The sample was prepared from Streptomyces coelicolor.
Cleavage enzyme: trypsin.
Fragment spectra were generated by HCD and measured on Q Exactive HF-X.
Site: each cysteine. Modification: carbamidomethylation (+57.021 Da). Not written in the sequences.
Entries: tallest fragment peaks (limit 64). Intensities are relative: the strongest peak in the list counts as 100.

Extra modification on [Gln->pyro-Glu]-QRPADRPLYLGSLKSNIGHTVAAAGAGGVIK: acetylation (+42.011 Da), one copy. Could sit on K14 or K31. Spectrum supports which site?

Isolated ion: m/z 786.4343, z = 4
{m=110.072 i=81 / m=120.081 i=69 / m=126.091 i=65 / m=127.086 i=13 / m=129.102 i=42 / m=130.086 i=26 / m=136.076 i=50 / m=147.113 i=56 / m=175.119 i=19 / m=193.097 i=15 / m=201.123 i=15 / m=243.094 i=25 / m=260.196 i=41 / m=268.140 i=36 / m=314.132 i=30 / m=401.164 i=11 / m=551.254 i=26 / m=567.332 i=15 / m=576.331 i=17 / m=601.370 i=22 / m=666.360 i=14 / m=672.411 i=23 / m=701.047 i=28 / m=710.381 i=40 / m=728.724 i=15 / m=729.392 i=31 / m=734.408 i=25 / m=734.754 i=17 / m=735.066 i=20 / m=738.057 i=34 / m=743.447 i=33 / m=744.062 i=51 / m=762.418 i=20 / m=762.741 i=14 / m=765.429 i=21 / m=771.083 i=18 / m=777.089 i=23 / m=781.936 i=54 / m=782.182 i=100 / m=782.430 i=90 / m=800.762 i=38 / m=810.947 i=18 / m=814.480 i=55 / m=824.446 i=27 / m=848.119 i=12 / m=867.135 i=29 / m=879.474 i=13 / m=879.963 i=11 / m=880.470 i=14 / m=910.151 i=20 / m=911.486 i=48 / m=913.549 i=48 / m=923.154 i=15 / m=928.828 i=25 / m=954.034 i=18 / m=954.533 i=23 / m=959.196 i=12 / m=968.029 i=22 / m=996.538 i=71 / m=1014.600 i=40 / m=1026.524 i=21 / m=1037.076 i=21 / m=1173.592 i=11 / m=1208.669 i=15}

Site = K14; peptide = [Gln->pyro-Glu]-QRPADRPLYLGSLK[Acetyl]SNIGHTVAAAGAGGVIK. It is K14, and not K31, that fits y_1 at 147.113, y_10 at 814.480 and b_18^2 at 996.538.

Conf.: 99%
Peak labels:
147.113: y_1
260.196: y_2
601.370: y_7
672.411: y_8
743.447: y_9
814.480: y_10
913.549: y_11
1014.600: y_12
576.331: y_13^2
1208.669: y_14
959.196: y_29^3
268.140: b_2
551.254: b_5
810.947: b_14^2
911.486: b_16^2
968.029: b_17^2
996.538: b_18^2
710.381: b_19^3
744.062: b_20^3
777.089: b_21^3
800.762: b_22^3
824.446: b_23^3
848.119: b_24^3
867.135: b_25^3
928.828: b_28^3
129.102: y_1-H2O
130.086: y_1-NH3
567.332: y_13-H2O^2
781.936: prec-H2O^4
782.182: prec-NH3^4
201.123: internal-SL
110.072: imm(H)
126.091: imm(K(ac)-NH3)
136.076: imm(Y)
782.430: prec-NH3^4 13C